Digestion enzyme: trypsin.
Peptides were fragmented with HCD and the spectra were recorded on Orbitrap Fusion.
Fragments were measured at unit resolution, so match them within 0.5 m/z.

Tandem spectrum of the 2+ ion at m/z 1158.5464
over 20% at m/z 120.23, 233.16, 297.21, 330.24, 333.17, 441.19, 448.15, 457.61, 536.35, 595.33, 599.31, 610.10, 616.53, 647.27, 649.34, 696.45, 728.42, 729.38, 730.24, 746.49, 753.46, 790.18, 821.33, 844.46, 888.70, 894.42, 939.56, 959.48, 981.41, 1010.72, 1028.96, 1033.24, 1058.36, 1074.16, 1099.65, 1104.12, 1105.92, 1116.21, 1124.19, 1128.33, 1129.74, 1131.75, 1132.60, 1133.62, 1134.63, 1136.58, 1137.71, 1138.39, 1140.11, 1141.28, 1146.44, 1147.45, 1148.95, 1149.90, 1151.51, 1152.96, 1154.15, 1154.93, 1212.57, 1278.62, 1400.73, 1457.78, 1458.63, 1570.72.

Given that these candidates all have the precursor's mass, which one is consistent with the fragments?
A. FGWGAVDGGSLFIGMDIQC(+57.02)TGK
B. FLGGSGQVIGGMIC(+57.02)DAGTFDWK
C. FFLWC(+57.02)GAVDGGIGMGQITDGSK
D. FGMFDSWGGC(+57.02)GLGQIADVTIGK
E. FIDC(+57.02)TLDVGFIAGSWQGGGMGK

Choose B, FLGGSGQVIGGMIC(+57.02)DAGTFDWK. b and y ions that find a matching peak: 3 for A, 16 for B, 2 for C, 0 for D and 3 for E.

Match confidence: 99%
Ions assigned: y2 333.17 | y3 448.15 | y4 595.33 | y5 696.45 | y6 753.46 | y8 939.56 | y9 1099.65 | y10 1212.57 | y12 1400.73 | y13 1457.78 | y14 1570.72 | y20²⁺ 1028.96 | b7 647.27 | b8 746.49 | b8-H2O 728.42 | a2 233.16 | a10 888.70 | precursor-H2O²⁺ 1149.90 | y13 iso1 1458.63